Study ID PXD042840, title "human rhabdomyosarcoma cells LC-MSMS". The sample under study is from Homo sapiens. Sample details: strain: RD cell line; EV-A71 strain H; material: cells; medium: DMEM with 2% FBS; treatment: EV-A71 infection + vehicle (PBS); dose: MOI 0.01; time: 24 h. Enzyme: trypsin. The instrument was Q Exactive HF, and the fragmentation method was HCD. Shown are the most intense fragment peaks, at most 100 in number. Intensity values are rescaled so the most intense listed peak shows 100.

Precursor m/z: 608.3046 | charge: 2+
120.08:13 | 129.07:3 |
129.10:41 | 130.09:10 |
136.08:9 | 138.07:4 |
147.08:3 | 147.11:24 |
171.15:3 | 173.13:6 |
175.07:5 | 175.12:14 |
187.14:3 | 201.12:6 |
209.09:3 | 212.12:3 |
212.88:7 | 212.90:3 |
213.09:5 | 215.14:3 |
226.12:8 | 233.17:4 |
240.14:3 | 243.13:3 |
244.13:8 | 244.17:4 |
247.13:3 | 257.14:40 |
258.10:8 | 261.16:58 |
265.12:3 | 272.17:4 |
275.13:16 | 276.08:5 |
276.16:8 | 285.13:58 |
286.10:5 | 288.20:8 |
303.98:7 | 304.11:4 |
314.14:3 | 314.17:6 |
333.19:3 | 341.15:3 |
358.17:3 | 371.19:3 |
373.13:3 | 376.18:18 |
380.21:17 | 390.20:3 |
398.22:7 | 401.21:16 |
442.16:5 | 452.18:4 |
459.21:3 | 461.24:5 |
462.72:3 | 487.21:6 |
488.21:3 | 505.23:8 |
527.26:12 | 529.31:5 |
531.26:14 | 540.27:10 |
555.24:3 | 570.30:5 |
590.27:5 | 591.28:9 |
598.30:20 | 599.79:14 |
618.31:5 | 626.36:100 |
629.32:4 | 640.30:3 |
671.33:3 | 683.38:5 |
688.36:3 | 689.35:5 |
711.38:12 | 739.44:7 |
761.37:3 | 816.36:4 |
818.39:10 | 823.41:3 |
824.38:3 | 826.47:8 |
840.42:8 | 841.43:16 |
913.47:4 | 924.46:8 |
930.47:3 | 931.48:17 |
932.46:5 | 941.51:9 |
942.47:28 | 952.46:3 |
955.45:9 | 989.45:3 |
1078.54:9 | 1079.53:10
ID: HFLEAIEN[+0.9840]NK, high
Mods: deamidation on N8
Elemental formula: C54H82N14O18
Theoretical neutral mass: 1214.5932 Da
Bond coverage: 9 of 9
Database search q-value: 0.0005
Protein match: Zinc finger CCCH domain-containing protein 15 (ZC3H15, Q8WU90)
Position in protein: 182-191
Species: Homo sapiens
Order taken from the database: none
Assigned peaks: 147.11 is y1; 261.16 is y2; 376.18 is y3; 505.23 is y4; 618.31 is y5; 689.35 is y6; 818.39 is y7; 931.48 is y8; 1078.54 is y9; 285.13 is b2; 398.22 is b3; 527.26 is b4; 598.30 is b5; 711.38 is b6; 840.42 is b7; 955.45 is b8; 129.10 is y1-H2O; 130.09 is y1-NH3; 244.13 is y2-NH3; 358.17 is y3-H2O; 487.21 is y4-H2O; 671.33 is y6-H2O; 913.47 is y8-H2O; 531.26 is y9-NH3^2; 380.21 is b3-H2O; 257.14 is a2; 570.30 is a5; 683.38 is a6; 599.79 is parent-NH3^2; 215.14 is int(LE-CO); 243.13 is int(LE); 314.17 is int(LEA); 390.20 is int(FLE); 461.24 is int(FLEA); 120.08 is Imm-F; 1079.53 is y9+i